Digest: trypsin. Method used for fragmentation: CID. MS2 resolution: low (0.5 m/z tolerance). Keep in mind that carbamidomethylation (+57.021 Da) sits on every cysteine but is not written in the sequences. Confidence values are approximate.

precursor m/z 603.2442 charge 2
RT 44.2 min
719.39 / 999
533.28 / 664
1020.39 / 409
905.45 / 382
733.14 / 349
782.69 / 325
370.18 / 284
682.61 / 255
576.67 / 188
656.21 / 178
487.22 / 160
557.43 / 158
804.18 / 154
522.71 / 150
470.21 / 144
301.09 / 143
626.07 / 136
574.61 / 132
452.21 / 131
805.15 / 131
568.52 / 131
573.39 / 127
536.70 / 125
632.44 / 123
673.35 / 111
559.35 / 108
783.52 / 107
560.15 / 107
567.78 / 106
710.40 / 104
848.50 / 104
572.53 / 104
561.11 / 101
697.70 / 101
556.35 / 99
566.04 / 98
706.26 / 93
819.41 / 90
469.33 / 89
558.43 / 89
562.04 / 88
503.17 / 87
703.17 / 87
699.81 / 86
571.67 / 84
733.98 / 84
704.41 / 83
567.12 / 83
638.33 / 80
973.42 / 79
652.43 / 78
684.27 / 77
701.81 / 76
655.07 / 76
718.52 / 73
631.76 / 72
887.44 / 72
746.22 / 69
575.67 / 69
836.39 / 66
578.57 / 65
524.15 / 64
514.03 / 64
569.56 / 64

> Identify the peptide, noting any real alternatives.
#1 ANDGEWYHVD	0.99

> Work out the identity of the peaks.
301.09 b3 | 370.18 y3 | 470.21 b5-NH3 | 487.22 b5 | 533.28 y4 | 567.78 y9++ | 673.35 b6 | 719.39 y5 | 819.41 b7-NH3 | 836.39 b7 | 848.50 y6 | 887.44 y7-H2O | 905.45 y7 | 973.42 b8 | 1020.39 y8

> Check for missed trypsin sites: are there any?
There are none.

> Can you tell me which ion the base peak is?
What appears at m/z 719.39 is y5, namely the last 5 residues (WYHVD), charge 1+.